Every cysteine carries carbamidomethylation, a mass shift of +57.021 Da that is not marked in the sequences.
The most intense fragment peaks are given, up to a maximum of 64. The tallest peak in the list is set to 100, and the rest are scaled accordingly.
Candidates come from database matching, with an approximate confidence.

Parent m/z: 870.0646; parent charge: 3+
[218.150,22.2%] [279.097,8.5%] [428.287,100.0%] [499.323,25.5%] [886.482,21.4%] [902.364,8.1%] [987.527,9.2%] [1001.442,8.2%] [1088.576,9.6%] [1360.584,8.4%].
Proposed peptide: YDASNDHVVSNASCTTNCLAPLAK, 0.90
PTMs: only the fixed ones
Chemical formula: C107H170N32O40S2
Explained intensity: 100%
Bond coverage: 10 of 23
From protein: Glyceraldehyde-3-phosphate dehydrogenase 1 (gpd-1, P04970)
Location: 145-168
Species: Caenorhabditis elegans
Residues whose order the peaks leave open: Y1-D2, A3-V8, S10-S13, N17-L19, P21-L22, A23-K24
Fragment matches:
[218.150,22.2%] [y2] [279.097,8.5%] [b2] [428.287,100.0%] [y4] [499.323,25.5%] [y5] [886.482,21.4%] [y8] [902.364,8.1%] [b8] [987.527,9.2%] [y9] [1001.442,8.2%] [b9] [1088.576,9.6%] [y10] [1360.584,8.4%] [b13].

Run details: Material from Caenorhabditis elegans was analysed. The proteins had been digested by trypsin. Fragmentation: HCD; instrument: Q Exactive HF.